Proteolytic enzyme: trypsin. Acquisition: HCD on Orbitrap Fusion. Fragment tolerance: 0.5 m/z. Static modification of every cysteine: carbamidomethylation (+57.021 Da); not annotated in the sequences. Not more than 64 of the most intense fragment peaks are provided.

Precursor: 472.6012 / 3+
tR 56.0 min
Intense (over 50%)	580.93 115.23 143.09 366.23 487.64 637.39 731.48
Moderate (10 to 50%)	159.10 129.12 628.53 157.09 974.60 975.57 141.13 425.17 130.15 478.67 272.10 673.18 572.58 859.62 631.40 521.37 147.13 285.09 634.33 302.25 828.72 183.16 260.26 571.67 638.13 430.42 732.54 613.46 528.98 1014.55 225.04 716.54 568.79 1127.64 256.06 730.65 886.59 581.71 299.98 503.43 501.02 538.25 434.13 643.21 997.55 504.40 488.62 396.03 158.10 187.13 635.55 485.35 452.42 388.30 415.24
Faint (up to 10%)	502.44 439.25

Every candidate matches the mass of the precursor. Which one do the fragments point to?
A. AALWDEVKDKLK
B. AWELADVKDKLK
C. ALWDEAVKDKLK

It is A, AALWDEVKDKLK.

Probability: 99%
Peak assignments: 115.23 a2; 129.12 y1-H2O; 143.09 b2; 147.13 y1; 159.10 immonium W; 256.06 b3; 260.26 y2; 366.23 y6 2+; 388.30 y3; 430.42 y7 2+; 485.35 y4-H2O; 487.64 y8 2+; 503.43 y4; 580.93 y9 2+; 613.46 y5-H2O; 628.53 y10-H2O 2+; 631.40 y5; 637.39 y10 2+; 673.18 y11 2+; 859.62 y7; 974.60 y8